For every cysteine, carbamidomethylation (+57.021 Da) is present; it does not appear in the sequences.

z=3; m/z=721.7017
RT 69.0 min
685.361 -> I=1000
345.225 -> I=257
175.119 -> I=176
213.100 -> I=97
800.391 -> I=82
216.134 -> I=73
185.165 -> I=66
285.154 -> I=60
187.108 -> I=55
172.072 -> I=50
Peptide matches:
1. SKGNLVEFAASMKDPGADAVR	0.90
Calculated monoisotopic mass: 2162.0790 Da | Error: +2.0 ppm | Share of listed intensity explained: 89% | Cleavages seen: 5 of 20 | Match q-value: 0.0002 | Neutral mass: 2162.083 Da
Assigned peaks:
175.119 → y1
345.225 → y3
685.361 → y7
800.391 → y8
216.134 → b2
172.072 → internal-GN
285.154 → internal-GNL

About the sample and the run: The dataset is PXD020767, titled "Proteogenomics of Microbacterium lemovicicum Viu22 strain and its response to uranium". Species sampled: Microbacterium sp. LEw-1055. Recorded for this sample: strain: Viu22. Proteins were proteolysed with trypsin. Spectra were acquired on Q Exactive HF.